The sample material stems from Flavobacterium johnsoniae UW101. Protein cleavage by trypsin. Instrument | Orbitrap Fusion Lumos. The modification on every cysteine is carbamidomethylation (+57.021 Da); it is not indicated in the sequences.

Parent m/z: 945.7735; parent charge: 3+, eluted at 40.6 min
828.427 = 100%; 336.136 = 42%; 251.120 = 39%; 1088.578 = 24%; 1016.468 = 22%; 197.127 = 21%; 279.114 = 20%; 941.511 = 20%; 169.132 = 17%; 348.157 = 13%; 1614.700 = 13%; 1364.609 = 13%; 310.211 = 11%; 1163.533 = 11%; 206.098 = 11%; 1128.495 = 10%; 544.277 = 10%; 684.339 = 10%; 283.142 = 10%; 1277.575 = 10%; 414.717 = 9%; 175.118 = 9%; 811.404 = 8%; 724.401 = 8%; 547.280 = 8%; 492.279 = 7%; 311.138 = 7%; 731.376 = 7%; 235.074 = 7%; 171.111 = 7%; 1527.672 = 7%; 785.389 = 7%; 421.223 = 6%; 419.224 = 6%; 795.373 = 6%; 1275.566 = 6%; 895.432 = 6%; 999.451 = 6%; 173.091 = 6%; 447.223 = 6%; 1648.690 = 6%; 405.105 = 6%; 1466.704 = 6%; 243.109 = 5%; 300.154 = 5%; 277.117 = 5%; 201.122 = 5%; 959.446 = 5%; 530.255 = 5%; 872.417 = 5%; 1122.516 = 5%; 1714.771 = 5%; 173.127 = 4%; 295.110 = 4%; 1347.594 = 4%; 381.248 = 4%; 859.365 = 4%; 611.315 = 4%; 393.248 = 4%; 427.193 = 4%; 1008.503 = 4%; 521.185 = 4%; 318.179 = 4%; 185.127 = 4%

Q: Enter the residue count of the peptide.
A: It has 23 residues.

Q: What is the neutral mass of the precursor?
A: 2834.299 Da [(m/z − 1.00728) × 3].

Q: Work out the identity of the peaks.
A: y_1 175.118; y_6 731.376; y_7 828.427; y_7++ 414.717; y_8 941.511; y_9 1088.578; b_5 611.315; b_6 724.401; b_8 999.451; b_9 1128.495; b_10 1275.566; y_7-NH3 811.404; b_4-NH3 447.223; internal CDE 405.105; internal PTNN 427.193; internal DEFE 521.185

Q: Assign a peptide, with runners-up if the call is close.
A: KTAYFICDEFEEDVFIPTNNLNR, confident, 99%

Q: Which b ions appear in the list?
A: b5, b6, b8, b9 and b10.

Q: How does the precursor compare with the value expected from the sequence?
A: The error is -8.3 ppm relative to the theoretical m/z of 945.7813.

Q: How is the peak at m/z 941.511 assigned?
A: m/z 941.511: y_8, the last 8 residues (IPTNNLNR), charge 1+.

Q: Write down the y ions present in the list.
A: y1, y6, y7, y8 and y9.